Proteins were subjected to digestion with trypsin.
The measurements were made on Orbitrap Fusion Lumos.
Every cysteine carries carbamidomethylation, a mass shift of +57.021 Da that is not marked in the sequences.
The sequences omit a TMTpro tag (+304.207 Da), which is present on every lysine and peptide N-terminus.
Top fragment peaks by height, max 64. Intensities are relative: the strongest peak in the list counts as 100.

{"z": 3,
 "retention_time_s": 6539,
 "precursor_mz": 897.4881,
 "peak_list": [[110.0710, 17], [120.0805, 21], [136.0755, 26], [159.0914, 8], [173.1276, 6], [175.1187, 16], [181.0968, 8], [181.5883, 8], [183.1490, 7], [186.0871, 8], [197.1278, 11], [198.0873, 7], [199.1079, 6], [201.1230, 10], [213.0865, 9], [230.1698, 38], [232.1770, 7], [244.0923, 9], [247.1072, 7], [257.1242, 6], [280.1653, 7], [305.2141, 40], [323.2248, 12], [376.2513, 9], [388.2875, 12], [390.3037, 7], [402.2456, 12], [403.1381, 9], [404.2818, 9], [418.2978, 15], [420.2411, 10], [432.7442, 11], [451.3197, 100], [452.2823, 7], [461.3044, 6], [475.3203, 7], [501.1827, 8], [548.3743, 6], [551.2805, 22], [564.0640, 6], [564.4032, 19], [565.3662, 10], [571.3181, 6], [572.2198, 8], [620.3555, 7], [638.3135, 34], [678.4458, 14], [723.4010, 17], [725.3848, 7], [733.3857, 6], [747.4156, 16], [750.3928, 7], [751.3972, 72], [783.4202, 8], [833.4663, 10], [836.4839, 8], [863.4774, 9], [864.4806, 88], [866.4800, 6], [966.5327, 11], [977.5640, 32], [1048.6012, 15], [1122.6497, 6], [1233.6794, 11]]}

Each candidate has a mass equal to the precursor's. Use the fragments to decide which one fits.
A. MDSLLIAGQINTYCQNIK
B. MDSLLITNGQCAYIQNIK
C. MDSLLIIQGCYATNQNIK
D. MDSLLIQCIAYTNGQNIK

Chosen: A (MDSLLIAGQINTYCQNIK). How many b and y ions match? 11 for A, 8 for B, 8 for C and 8 for D.

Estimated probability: 99%
Peak annotations: 136.08 [imm(Y)], 173.13 [SL-28 internal], 186.09 [GQ internal], 201.12 [SL internal], 257.12 [AGQ internal], 305.21 [tag ion], 403.14 [CQN internal], 451.32 [y1], 551.28 [b2], 564.40 [y2], 638.31 [b3], 678.45 [y3], 723.40 [a4], 733.39 [b4-18], 751.40 [b4], 836.48 [a5], 864.48 [b5], 966.53 [y5], 977.56 [b6], 1048.60 [b7], 1233.68 [b9]